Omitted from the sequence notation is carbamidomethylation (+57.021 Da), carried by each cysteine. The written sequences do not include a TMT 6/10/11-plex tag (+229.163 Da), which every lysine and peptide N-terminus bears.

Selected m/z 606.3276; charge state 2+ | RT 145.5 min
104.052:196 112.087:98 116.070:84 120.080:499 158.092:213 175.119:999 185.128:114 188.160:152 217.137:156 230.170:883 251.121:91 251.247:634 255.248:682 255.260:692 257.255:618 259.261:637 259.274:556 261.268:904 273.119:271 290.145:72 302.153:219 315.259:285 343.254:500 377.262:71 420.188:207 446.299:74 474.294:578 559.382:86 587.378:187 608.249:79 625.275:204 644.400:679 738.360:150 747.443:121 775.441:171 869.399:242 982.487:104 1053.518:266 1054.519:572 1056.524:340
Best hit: LMIGMFDR
Estimated confidence: almost certain, 99%
Other contenders: none
Elemental formula: C51[13C]4H91N12[15N]O13S2
Calculated monoisotopic mass: 1210.6405 Da
Mass error: +0.1 ppm
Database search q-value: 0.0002
Source protein: EF-hand domain-containing protein (MGAL_10B069027, A0A8B6C1I8)
Position in protein: 45-52
Species: Mytilus galloprovincialis
Order taken from the database: none
Fragment ions: 104.052 = M immonium, 112.087 = R-17 immonium, 120.080 = F immonium, 158.092 = y1-17, 175.119 = y1, 230.170 = intact tag, 273.119 = y2-17, 290.145 = y2, 302.153 = int(MIG), 315.259 = a1, 343.254 = b1, 420.188 = y3-17, 446.299 = a2, 474.294 = b2, 559.382 = a3, 587.378 = b3, 608.249 = y5-17, 625.275 = y5, 644.400 = b4, 738.360 = y6, 747.443 = a5, 775.441 = b5, 869.399 = y7

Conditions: In terms of species, the sample is from Mytilus galloprovincialis. Sample conditions: material: oocytes; multiplexed conditions: seawater control, DMSO 1.5 M, ethylene glycol 1.5 M, each cryoprotectant with flash freezing or monitored slow freezing; fraction: 7. The peptides come from proteins digested with trypsin. Tandem mass spectra were obtained on LTQ Orbitrap Elite.